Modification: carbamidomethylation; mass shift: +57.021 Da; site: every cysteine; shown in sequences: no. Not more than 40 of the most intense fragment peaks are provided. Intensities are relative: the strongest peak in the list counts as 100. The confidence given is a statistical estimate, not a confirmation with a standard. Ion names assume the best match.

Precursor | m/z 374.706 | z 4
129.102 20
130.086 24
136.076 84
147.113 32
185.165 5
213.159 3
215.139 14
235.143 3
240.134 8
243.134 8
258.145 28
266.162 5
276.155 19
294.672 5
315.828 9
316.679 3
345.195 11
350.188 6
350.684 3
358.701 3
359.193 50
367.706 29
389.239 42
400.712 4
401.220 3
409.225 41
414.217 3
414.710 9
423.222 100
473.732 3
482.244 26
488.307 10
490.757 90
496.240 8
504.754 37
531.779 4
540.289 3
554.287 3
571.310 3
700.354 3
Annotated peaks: b7^2+ at 423.222 | imm Y at 136.076 | b6^2+ at 359.193 | y3 at 389.239 | b8^2+ at 504.754 | y1 at 147.113 | y2-H2O at 258.145 | y1-NH3 at 130.086 | y1-H2O at 129.102 | y2 at 276.155 | internal LE-CO at 215.139 | y4 at 488.307 | b7-NH3^2+ at 414.710 | internal LE at 243.134 | b8-NH3^2+ at 496.240 | b6-H2O^2+ at 350.188 | b4^2+ at 266.162 | b5^2+ at 294.672 | internal VL-CO at 185.165 | b9^2+ at 554.287 | b6-NH3 at 700.354 | b6-NH3^2+ at 350.684 | b7-H2O^2+ at 414.217 | internal VL at 213.159 | b5-NH3 at 571.310
Candidate sequences:
1) RAFRGEQYVLEK [0.99]
Modified residues: none
Matched intensity: 69%
Bond coverage: 8 of 11
Taxon: Bos taurus
Measured neutral mass: 1494.795 Da

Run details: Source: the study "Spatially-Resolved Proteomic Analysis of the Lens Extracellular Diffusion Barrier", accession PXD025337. Source organism: Bos taurus. Experimental condition: material: lens cortex (laser capture microdissected). The peptides result from digestion with trypsin. MS/MS on Q Exactive Plus, fragmentation by HCD.